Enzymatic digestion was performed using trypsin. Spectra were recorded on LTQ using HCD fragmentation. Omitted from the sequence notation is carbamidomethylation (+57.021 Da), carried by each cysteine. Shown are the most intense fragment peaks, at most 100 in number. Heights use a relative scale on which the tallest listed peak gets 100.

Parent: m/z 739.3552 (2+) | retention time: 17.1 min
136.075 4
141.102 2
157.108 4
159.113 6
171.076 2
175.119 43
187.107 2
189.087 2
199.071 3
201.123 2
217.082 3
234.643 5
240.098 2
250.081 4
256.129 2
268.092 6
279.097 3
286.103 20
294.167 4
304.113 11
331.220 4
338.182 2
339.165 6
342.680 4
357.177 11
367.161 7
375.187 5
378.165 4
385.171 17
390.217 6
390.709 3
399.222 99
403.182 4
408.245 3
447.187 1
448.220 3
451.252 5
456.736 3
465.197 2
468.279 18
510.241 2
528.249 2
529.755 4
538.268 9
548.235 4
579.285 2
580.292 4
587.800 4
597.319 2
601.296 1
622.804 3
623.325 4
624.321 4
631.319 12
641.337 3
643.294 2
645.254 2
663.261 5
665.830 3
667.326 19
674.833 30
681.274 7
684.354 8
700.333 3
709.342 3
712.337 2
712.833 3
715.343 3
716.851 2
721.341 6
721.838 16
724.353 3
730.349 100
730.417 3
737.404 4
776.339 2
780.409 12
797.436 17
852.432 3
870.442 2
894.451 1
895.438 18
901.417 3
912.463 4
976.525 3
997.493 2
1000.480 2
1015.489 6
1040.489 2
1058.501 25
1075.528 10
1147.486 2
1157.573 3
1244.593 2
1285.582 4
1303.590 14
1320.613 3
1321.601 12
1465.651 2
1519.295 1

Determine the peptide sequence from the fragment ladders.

Precursor m/z 739.3552, charge 2+, neutral mass 1476.696 Da.

y ladder (C-terminus first), start = water + proton (19.018):
y1 175.119: +156.101 = R
y2 331.220: +156.101 = R
y3 468.279: +137.059 = H
y4 597.319: +129.040 = E
y5 684.354: +87.035 = S
y6 797.436: +113.082 = L/I
y7 912.463: +115.027 = D
y8 1075.528: +163.065 = Y
MH+ minus the last y ion: 402.18 = an unresolved gap

Take a proton (1.007) as the start and read the b series from the N-terminus:
b2 217.082: +216.075 = perhaps D + T, or E + S (order unknown)
b3 304.113: +87.031 = S
b4 403.182: +99.069 = V
b6 681.274: +278.092 = perhaps D + Y, or F + M, or M + M(+15.99) (order unknown)
b ion 1147.486: +466.212 = an unresolved gap
b ion 1303.590: +156.104 = R
Step from the last b ion to MH+ less water: 156.10 = R

Together the steps give [gap 216.075]SVYDLSEHRR, with each open stretch written as its mass. Leu and Ile weigh the same, so both are written L.

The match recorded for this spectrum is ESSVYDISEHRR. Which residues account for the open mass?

The gap of 216.075 is ES, calculated 216.075.
Its calculated mass is 1476.696 Da, and the precursor gives 1476.696.

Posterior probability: 99%
Peak assignments: 136.075 = imm. Y | 157.108 = y1-H2O | 159.113 = int SV-CO | 175.119 = y1 | 187.107 = int SV | 189.087 = a2 | 199.071 = b2-H2O | 201.123 = int IS | 217.082 = b2 | 279.097 = int YD | 286.103 = b3-H2O | 294.167 = int HR | 304.113 = b3 | 331.220 = y2 | 375.187 = a4 | 378.165 = int VYD | 385.171 = b4-H2O | 390.217 = y6-H2O^2+ | 390.709 = y6-NH3^2+ | 399.222 = y6^2+ | 403.182 = b4 | 448.220 = y7-NH3^2+ | 451.252 = y3-NH3 | 456.736 = y7^2+ | 465.197 = int SVYD | 468.279 = y3 | 510.241 = int SEHR | 529.755 = y8-NH3^2+ | 538.268 = y8^2+ | 548.235 = b5-H2O | 579.285 = y9-NH3^2+ | 580.292 = y4-NH3 | 587.800 = y9^2+ | 597.319 = y4 | 622.804 = y10-NH3^2+ | 631.319 = y10^2+ | 643.294 = b11-H2O^2+ | 663.261 = b6-H2O | 665.830 = y11-H2O^2+ | 667.326 = y5-NH3 | 674.833 = y11^2+ | 681.274 = b6 | 684.354 = y5 | 730.349 = precursor-H2O^2+ | 776.339 = b7-H2O | 780.409 = y6-NH3 | 797.436 = y6 | 894.451 = y7-H2O | 895.438 = y7-NH3 | 912.463 = y7 | 1058.501 = y8-NH3 | 1075.528 = y8 | 1147.486 = b10 | 1157.573 = y9-NH3 | 1244.593 = y10-NH3 | 1285.582 = b11-H2O | 1303.590 = b11